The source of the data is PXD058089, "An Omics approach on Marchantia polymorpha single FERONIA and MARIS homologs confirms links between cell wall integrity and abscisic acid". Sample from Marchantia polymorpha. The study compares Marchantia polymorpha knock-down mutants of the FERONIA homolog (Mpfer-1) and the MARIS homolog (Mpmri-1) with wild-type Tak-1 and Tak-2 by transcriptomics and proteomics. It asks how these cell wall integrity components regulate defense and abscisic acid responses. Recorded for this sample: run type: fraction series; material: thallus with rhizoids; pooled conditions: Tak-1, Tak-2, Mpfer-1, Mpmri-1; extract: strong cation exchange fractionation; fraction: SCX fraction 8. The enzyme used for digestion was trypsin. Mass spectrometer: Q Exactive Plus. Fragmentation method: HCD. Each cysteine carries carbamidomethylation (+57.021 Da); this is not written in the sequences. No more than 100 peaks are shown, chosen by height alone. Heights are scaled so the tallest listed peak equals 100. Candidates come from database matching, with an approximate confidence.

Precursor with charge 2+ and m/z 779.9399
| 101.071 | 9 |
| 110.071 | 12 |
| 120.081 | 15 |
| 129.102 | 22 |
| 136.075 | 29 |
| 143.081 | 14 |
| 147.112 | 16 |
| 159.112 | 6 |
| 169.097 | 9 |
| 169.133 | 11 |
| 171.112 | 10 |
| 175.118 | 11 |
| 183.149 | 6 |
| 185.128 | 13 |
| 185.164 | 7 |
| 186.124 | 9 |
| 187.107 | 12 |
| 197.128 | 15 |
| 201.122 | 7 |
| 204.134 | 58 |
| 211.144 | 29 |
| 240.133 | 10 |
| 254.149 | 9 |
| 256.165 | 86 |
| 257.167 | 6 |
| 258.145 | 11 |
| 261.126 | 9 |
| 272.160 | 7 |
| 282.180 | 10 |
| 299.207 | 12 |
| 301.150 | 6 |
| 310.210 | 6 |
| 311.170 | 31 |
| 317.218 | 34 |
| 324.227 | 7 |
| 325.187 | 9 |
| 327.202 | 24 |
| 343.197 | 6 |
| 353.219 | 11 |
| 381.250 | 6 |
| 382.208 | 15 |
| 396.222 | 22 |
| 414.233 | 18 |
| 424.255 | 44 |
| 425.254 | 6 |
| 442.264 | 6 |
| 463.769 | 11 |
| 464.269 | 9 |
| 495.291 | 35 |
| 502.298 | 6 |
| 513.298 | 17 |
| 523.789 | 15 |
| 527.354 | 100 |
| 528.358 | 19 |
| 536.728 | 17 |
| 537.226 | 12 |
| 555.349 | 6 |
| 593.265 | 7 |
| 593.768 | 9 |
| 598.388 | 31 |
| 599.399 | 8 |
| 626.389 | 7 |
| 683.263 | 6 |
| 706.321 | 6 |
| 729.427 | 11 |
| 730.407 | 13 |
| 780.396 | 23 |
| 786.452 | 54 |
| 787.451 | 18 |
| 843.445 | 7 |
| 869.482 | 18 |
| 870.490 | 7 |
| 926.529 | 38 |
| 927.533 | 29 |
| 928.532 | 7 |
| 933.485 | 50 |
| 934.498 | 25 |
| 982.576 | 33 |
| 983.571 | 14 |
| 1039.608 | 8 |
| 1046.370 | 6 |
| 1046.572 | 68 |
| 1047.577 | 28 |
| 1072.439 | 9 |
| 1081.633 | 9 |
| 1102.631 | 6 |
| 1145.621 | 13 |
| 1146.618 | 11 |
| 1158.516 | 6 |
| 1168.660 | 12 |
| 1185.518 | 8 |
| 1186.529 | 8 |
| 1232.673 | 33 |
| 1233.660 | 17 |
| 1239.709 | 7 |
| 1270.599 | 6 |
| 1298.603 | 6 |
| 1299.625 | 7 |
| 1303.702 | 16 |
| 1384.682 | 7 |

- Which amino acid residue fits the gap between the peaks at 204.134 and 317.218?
  They sit 113.084 apart, and that matches leucine or isoleucine (L/I) (residue mass 113.084).

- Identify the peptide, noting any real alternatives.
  {"AALASVIM[Oxidation]GMAPLLGK": "99%"}

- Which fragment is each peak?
  * 527.354 = y_5
* 256.165 = b_3
* 1046.572 = y_10
* 204.134 = y_2
* 786.452 = y_8
* 933.485 = y_9
* 495.291 = b_6-H2O
* 317.218 = y_3
* 982.576 = y_10-CH4SO
* 1232.673 = y_12
* 598.388 = y_6
* 211.144 = internal-PL
* 1047.577 = y_10 isotope
* 327.202 = b_4
* 129.102 = y_1-H2O
* 396.222 = b_5-H2O
* 528.358 = y_5 isotope
* 787.451 = y_8 isotope
* 414.233 = b_5
* 513.298 = b_6
* 1303.702 = y_13
* 147.112 = y_1
* 523.789 = y_10 2+
* 143.081 = b_2
* 983.571 = y_10-CH4SO isotope
* 185.128 = internal-AL
* 187.107 = y_2-NH3
* 299.207 = y_3-H2O
* 729.427 = y_7
* 258.145 = internal-ASV
* 171.112 = internal-LG
* 240.133 = internal-ASV-H2O
* 282.180 = internal-APL
* 1081.633 = y_11-CH4SO
* 254.149 = internal-LAS-H2O
* 169.097 = internal-AP
* 186.124 = y_2-H2O
* 261.126 = internal-IM[Oxidation]
* 1239.709 = y_13-CH4SO
* 272.160 = internal-LAS
* 324.227 = internal-PLL
* 626.389 = b_7
* 183.149 = internal-PL-CO
* 381.250 = internal-PLLG
* 343.197 = internal-ALAS
* 257.167 = b_3 isotope

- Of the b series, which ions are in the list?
  b2, b3, b4, b5, b6 and b7.

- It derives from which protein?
  Phosphatase PP2A regulatory subunit A/Splicing factor 3B subunit 1-like HEAT repeat domain-containing protein (AXG93_4019s1070, A0A176WKD2), residues 434 to 449; number of other genes with the same peptide: 1.